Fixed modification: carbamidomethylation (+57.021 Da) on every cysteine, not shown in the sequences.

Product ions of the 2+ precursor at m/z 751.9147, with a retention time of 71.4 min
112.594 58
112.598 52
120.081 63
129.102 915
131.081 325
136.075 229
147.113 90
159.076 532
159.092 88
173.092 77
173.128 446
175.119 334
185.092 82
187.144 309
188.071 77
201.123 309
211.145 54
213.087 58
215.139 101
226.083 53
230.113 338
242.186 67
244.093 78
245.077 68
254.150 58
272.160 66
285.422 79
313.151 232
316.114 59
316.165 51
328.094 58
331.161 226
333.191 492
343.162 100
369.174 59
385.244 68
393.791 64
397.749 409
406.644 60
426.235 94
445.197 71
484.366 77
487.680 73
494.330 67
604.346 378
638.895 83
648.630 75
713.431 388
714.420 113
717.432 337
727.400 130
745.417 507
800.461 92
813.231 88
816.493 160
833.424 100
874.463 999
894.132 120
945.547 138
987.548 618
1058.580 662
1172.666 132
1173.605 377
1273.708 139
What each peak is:
333.19,y2+
604.35,y5+
717.43,y6+
816.49,y7+
945.55,y8+
1172.67,y10+
1273.71,y11+
159.08,b2+
230.11,b3+
331.16,b4+
316.17,y2-NH3+
313.15,b4-H2O+
426.24,b5-H2O+
131.08,a2+
254.15,internal ITG-H2O
272.16,internal ITG
343.16,internal NEV
385.24,internal ITGI
159.09,Imm-W
Putative peptide: SAATLNEVITGIKW (99%)
PTMs: none | Formula: C68H111N17O21 | Precursor error: +0.5 ppm | Explained intensity: 31% | Bond coverage: 8 of 13 | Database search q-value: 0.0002 | Taxon: Schistosoma mansoni | Precursor neutral mass: 1501.815 Da | Residues whose order the peaks leave open: S1-A2, L5-N6, T10-I12, K13-W14

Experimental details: Species of origin: Schistosoma mansoni. The sample: material: esophageal fragment of adult worm; time: adult, 45 days after mouse infection. enzyme=trypsin. Instrument: Q Exactive HF.